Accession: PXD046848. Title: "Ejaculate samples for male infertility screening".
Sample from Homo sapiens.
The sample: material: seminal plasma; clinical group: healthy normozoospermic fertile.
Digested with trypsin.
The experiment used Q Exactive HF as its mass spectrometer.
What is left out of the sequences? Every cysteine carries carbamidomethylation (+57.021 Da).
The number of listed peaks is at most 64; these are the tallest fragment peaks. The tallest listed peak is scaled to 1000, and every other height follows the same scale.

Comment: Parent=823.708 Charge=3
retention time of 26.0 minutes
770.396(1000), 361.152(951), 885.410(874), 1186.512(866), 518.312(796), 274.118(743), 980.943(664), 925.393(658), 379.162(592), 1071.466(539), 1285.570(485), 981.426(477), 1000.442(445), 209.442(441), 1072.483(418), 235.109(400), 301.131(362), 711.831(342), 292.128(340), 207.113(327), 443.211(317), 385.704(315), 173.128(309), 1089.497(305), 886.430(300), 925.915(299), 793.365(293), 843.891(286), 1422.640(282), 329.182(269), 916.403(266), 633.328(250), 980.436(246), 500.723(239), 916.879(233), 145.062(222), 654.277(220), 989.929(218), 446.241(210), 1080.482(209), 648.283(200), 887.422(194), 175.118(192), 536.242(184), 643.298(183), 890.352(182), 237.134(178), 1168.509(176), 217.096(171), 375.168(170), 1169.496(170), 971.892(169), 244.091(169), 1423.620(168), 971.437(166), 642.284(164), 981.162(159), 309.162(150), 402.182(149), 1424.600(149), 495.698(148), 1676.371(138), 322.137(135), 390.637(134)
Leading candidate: GSFSIQYTYHVDAN(deam)DHDQSRK
Posterior probability: 0.99
Mods: deamidation on N14; Monoisotopic mass: 2468.0993 Da; Share of listed intensity explained: 73%; Cleavages seen: 15 of 20; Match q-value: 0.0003; From protein: Semenogelin-1 (SEMG1, P04279); Taxon: Homo sapiens; Observed mass: 2468.102 Da
Interpreted peaks:
145.062  b2
207.113  int SF-CO
217.096  int SF-H2O
235.109  int SF
237.134  int HV
244.091  int DQ
274.118  b3-H2O
292.128  b3
301.131  int YH
329.182  int SIQ
361.152  b4-H2O
379.162  b4
385.704  y6²⁺
443.211  y7²⁺
500.723  y8²⁺
518.312  y4
536.242  y9²⁺
633.328  y5
643.298  y11²⁺
711.831  y12²⁺
770.396  y6
793.365  y13²⁺
843.891  y14²⁺
885.410  y7
916.403  y15-H2O²⁺
916.879  y15-NH3²⁺
925.393  y15²⁺
980.436  y16-H2O²⁺
980.943  y16-NH3²⁺
1000.442  y8
1071.466  y9
1080.482  y18-H2O²⁺
1089.497  y18²⁺
1168.509  y10-H2O
1169.496  y10-NH3
1186.512  y10
1285.570  y11
1422.640  y12